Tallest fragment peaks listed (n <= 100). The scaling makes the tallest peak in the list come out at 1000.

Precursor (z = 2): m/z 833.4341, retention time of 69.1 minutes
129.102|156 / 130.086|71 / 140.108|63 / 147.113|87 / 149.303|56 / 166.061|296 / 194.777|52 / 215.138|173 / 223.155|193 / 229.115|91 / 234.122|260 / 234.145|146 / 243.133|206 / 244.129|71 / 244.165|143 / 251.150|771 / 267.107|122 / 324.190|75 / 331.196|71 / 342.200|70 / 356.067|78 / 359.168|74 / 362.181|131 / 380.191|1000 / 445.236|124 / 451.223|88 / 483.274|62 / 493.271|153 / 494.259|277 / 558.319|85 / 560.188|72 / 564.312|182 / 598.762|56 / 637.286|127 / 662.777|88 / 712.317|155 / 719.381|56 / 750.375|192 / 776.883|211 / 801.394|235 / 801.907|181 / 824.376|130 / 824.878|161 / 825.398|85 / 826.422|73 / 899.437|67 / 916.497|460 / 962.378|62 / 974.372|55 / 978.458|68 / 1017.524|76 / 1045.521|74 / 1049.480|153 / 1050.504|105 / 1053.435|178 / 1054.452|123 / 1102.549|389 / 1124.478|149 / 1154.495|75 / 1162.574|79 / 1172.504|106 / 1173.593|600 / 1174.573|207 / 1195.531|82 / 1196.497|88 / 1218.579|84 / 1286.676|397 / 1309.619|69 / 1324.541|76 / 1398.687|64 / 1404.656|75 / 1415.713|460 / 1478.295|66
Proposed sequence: IHEIAGEPFNINSPK - 99%
Chemical formula: C75H116N20O23 | Calculated mass: 1664.8522 Da | Backbone bonds with an ion: 12 of 14 | Organism: Bacillus atrophaeus | Measured neutral mass: 1664.854 Da | Stretches of unproven order: P8-N10
Assigned peaks:
129.102: y1-H2O
130.086: y1-NH3
147.113: y1
223.155: a2
244.165: y2
251.150: b2
267.107: HE internal
331.196: y3
359.168: PFN internal
362.181: b3-H2O
380.191: b3
445.236: y4
493.271: b4
558.319: y5
564.312: b5
750.375: b7
776.883: y14++
916.497: y8
1045.521: y9
1102.549: y10
1173.593: y11
1286.676: y12
1398.687: y13-NH3
1415.713: y13
Likely co-fragmented peptide: ELVEAAHDFC[Carbamidomethyl]PYSK (2+, m/z 833.38): y2 234.145, b2 243.133, b3 342.200, y4 494.259, y8 1053.435, y9 1124.478, b10 1172.504

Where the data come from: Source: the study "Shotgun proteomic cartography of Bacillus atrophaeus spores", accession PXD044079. Source species: Bacillus atrophaeus ATCC 9372. Sample details: strain: ATCC 9372; material: spores; extract: SDS-PAGE single band, trypsin digest. The proteins had been digested by trypsin. MS used: Q Exactive HF.